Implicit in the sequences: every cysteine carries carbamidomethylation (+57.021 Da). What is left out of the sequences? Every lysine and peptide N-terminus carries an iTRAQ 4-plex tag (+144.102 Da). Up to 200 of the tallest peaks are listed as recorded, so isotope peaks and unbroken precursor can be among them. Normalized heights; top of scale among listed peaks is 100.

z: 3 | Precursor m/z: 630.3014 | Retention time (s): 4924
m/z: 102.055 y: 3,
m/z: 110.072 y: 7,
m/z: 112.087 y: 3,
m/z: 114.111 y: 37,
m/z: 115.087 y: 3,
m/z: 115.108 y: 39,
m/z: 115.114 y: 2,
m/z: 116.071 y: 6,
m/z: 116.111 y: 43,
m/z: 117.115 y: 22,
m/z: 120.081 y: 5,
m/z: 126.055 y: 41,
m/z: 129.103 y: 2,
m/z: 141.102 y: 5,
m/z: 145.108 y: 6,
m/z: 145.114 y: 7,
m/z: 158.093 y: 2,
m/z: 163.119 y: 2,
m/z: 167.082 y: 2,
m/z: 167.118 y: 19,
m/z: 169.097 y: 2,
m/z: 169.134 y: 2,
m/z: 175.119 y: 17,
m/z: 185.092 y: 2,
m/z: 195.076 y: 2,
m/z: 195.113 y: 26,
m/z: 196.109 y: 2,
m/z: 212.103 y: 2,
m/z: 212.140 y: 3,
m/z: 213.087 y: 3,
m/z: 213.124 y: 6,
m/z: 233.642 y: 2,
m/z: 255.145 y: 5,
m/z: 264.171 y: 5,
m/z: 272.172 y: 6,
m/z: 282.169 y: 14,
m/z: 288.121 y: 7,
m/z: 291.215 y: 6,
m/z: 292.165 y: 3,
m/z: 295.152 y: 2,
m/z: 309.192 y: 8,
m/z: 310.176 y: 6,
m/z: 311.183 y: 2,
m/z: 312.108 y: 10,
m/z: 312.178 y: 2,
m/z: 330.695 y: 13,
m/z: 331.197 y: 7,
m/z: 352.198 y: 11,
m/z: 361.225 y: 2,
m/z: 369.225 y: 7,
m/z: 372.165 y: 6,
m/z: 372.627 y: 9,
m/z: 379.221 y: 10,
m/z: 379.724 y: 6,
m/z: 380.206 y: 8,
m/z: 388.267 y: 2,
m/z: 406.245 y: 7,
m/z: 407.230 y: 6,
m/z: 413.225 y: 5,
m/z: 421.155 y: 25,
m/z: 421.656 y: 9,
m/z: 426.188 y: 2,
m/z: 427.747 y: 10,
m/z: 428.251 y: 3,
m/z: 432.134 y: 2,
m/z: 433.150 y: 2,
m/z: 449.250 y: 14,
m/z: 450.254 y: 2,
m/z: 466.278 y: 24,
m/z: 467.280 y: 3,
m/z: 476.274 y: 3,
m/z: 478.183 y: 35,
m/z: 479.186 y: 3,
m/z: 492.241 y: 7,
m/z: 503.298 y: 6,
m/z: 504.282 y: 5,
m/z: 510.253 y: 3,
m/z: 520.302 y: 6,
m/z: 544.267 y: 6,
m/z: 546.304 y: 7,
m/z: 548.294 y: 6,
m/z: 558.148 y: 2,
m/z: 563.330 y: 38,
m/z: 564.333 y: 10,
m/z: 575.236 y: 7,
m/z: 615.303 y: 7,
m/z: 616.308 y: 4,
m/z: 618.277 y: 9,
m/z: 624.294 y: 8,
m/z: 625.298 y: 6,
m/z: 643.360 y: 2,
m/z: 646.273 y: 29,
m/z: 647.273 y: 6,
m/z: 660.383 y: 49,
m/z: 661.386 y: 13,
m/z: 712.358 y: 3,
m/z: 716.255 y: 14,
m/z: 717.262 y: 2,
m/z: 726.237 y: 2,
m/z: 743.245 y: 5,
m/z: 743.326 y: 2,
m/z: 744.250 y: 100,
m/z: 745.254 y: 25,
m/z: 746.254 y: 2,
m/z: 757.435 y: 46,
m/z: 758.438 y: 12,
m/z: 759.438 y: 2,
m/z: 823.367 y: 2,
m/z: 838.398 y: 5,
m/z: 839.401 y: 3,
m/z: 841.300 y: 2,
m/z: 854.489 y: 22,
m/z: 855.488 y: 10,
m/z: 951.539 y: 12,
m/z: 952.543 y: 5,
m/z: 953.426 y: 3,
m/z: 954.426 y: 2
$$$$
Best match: S[Phospho]PS[Phospho]PAPPPPPPPPPPR
Posterior probability: 0.99
Modified residues: phosphorylation on S1 and phosphorylation on S3
Chemical formula: C79[13C]3H127N20[15N]O26P2
Calculated monoisotopic mass: 1887.8807 Da
Share of listed intensity explained: 74%
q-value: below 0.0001
Protein's organism: Mus musculus
Residues whose order the peaks leave open: P2-A5
Ion assignments: imm R-17 (112.09) | reporter ion (114.11) | reporter ion (115.11) | reporter ion (115.11) | reporter ion (116.11) | reporter ion (117.12) | PA-28 internal (141.10) | whole tag (145.11) | y1-17 (158.09) | PP-28 internal (167.12) | PA internal (169.10) | y1 (175.12) | PP internal (195.11) | y4^2 (233.64) | y2-17 (255.15) | y2 (272.17) | y5^2 (282.17) | PPP internal (292.17) | b1 (312.11) | y6^2 (330.70) | y6^2 iso1 (331.20) | y3-17 (352.20) | y3 (369.23) | y7^2 (379.22) | y7^2 iso1 (379.72) | y8^2 (427.75) | y8^2 iso1 (428.25) | PS[Phospho]PA internal (433.15) | y4-17 (449.25) | y4-17 iso1 (450.25) | y4 (466.28) | y4 iso1 (467.28) | y9^2 (476.27) | b3-98 (478.18) | b3-98 iso1 (479.19) | y5-17 (546.30) | b3-18 (558.15) | y5 (563.33) | y5 iso1 (564.33) | b4-98 (575.24) | p-18^3 (624.29) | y6-17 (643.36) | b5-98 (646.27) | b5-98 iso1 (647.27) | y6 (660.38) | y6 iso1 (661.39) | a5 (716.26) | a5 iso1 (717.26) | b5-18 (726.24) | b6-98 (743.33) | b5 (744.25) | b5 iso1 (745.25) | b5 iso2 (746.25) | y7 (757.44) | y7 iso1 (758.44) | y7 iso2 (759.44) | b6 (841.30) | y8 (854.49) | y8 iso1 (855.49) | y9 (951.54) | y9 iso1 (952.54)

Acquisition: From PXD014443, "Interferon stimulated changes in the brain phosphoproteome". The sample analysed here came from Mus musculus. Recorded for this sample: material: primary astrocytes; extract: singly phosphorylated peptides; fraction: 2. Digested with trypsin. Acquisition instrument: Q Exactive.